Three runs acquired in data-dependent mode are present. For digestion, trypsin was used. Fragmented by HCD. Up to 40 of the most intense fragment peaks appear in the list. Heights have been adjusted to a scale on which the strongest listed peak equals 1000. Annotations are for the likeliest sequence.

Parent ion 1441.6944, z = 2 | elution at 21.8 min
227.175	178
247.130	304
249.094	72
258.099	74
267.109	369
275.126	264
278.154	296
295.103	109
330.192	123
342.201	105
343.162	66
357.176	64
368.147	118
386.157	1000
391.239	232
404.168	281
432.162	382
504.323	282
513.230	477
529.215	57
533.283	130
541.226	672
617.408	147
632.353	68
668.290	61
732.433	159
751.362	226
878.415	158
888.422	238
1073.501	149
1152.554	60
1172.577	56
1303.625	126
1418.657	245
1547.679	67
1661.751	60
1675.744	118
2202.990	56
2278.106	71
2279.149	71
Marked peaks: y(2) +MK = 278.15, y(3) +L = 391.24, y(4) +L = 504.32, y(5) +I = 617.41, y(6) +D = 732.43, b(2) +HE = 267.11, b(3) +H = 404.17, b(4) +H = 541.23, b(6) +PL = 751.36, b(7) +H = 888.42, b(9) +GQ = 1073.50, b(10) +V = 1172.58, b(11) +M = 1303.63, b(12) +D = 1418.66, b(13) +E = 1547.68, b(14) +Q = 1675.74, b(2)-H2O = 249.09, b(3)-H2O = 386.16, a(4) = 513.23, int(IL) = 227.18, int(HH-CO) = 247.13, int(HH) = 275.13, int(DIL) = 342.20, int(VQD) = 343.16, int(QDI) = 357.18, int(PLHGQ) = 533.28, int(PLHGQV) = 632.35
Assignment: HEHHPLHGQVMDEQTM(+15.99)VQDILLMK
ID confidence: near certain
Calculated monoisotopic mass: 2881.3673 Da
Mass error: +2.4 ppm
Intensity explained: 82%
Cleavages seen: 16 of 23
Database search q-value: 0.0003
Measured neutral mass: 2881.374 Da